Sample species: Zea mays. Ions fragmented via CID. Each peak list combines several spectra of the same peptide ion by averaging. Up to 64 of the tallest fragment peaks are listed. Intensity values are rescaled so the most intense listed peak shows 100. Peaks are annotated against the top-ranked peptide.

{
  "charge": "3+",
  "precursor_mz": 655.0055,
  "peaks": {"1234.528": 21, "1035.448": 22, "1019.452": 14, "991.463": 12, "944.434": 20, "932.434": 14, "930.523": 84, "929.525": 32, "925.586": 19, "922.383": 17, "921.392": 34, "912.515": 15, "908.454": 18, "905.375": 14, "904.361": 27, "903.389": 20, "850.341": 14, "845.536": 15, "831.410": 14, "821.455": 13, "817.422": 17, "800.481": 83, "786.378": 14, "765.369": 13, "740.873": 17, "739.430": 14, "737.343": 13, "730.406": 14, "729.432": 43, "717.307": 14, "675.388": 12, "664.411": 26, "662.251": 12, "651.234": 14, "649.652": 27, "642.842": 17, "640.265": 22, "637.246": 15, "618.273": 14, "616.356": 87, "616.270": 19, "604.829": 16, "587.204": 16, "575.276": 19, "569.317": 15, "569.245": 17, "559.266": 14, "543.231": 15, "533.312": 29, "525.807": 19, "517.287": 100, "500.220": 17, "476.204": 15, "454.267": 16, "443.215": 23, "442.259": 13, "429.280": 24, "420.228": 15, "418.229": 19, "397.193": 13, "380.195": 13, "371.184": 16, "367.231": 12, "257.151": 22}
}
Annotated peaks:
371.184 → internal-VEAA
418.229 → y4
517.287 → y5
616.270 → b7-H2O
616.356 → y6
717.307 → b8-H2O
729.432 → y7
800.481 → y8
831.410 → y16-NH3++
850.341 → b9
903.389 → b10-H2O
912.515 → y9-NH3
921.392 → b10
922.383 → b10 isotope
929.525 → y9
1234.528 → b13
Sequence: GGLGYGETDALEALVVEAAK
Estimated probability: 90%
Modified residues: none
Formula: C86H139N21O31
Backbone bonds with an ion: 8 of 19